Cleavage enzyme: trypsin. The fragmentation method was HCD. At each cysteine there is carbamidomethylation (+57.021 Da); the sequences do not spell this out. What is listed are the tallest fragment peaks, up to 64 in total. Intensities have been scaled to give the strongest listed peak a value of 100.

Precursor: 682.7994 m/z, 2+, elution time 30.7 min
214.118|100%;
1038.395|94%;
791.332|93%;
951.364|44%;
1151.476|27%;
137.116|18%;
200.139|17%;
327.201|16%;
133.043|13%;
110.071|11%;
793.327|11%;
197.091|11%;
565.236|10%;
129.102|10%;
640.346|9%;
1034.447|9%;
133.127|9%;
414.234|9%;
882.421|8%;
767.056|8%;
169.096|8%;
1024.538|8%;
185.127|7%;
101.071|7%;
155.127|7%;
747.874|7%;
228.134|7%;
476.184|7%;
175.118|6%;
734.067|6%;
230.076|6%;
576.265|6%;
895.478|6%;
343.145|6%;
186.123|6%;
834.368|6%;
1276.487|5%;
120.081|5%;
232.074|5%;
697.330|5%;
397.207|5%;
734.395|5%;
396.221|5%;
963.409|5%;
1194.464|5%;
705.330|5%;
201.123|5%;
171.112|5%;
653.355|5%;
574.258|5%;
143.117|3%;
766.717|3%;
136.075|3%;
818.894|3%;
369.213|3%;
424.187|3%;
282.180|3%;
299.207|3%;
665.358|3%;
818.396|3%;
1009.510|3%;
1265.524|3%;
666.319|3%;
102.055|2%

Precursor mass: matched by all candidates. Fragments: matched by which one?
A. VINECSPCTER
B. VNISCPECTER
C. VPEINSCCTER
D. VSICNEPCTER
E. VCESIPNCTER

Chosen: B (VNISCPECTER). Count the b and y ions that match: 5 for A, 12 for B, 3 for C, 5 for D and 4 for E.

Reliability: 0.99
Fragment matches:
102.055  E immonium
133.043  C(cam) immonium
175.118  y1+
186.123  a2+
197.091  b2-NH3+
200.139  NI-CO internal
201.123  IS internal
214.118  b2+
228.134  NI internal
299.207  a3+
327.201  b3+
396.221  b4-H2O+
397.207  b4-NH3+
414.234  b4+
476.184  y7++
565.236  y4+
574.258  b5+
791.332  y6+
951.364  y7+
1038.395  y8+
1151.476  y9+
1265.524  y10+